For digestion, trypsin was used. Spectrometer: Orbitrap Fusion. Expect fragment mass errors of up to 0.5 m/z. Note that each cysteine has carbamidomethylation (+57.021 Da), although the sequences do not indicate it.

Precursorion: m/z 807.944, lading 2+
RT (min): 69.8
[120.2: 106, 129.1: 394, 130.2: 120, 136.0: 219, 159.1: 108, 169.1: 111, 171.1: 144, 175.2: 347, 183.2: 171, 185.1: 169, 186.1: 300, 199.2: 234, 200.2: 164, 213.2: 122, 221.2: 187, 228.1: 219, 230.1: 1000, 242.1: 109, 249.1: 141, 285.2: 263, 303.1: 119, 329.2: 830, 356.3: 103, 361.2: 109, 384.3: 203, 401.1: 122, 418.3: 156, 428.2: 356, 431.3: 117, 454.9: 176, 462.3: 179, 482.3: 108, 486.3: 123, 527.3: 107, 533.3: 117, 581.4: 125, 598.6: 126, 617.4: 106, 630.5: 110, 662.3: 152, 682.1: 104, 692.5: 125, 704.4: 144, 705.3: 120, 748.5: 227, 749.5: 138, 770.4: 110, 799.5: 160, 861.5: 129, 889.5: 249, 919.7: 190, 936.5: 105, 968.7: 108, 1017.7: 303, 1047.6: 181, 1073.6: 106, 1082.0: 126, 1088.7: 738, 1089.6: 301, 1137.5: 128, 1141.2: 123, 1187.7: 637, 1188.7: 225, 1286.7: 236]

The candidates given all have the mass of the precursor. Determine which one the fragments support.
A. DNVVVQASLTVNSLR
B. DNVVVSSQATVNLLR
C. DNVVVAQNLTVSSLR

DNVVVAQNLTVSSLR, labeled C. The counts of b and y ions that match are 9 for A, 9 for B and 13 for C.

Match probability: 99%
What each peak is: 230.1 [b2] | 329.2 [b3] | 1088.7 [y10] | 1187.7 [y11] | 428.2 [b4] | 175.2 [y1] | 1017.7 [y9] | 1089.6 [y10 M+1] | 889.5 [y8] | 1286.7 [y12] | 1188.7 [y11 M+1] | 462.3 [y4] | 662.3 [y6] | 581.4 [b6-NH3] | 213.2 [b2-NH3] | 527.3 [b5] | 936.5 [b9-NH3]